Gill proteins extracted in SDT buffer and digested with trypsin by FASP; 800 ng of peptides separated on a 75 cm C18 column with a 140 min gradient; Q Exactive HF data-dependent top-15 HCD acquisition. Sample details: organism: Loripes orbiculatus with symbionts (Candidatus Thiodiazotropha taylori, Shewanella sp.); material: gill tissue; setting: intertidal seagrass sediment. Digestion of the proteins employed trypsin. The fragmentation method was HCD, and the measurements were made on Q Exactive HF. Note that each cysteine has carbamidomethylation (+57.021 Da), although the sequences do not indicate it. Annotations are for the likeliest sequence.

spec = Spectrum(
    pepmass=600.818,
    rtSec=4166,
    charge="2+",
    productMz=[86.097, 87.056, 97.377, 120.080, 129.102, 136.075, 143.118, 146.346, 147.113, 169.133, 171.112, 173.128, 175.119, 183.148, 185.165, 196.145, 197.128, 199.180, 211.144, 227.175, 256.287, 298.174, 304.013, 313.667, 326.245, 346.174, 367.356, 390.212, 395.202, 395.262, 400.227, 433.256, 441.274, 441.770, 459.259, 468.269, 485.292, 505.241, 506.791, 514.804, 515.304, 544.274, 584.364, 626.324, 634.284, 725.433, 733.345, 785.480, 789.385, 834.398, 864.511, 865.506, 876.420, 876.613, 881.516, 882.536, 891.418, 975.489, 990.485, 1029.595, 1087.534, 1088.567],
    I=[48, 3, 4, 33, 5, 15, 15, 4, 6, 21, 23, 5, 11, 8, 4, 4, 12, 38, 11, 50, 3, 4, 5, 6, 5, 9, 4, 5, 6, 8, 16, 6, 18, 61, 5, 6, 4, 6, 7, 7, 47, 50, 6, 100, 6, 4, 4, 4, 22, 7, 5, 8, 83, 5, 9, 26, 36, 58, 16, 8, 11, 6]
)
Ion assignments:
147.113,y1
390.212,y3
505.241,y4
634.284,y5
733.345,y6
834.398,y7
891.418,y8
990.485,y9
1087.534,y10
544.274,y10^2
211.144,b2
129.102,y1-18
183.148,a2
86.097,L/I immonium
Top candidate: IPVGTVEDGWK (very strong)
Share of listed intensity explained: 21%
Backbone bonds with an ion: 9 of 10
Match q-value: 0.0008
Neutral mass: 1199.621 Da
Order not shown by the fragments: G9-W10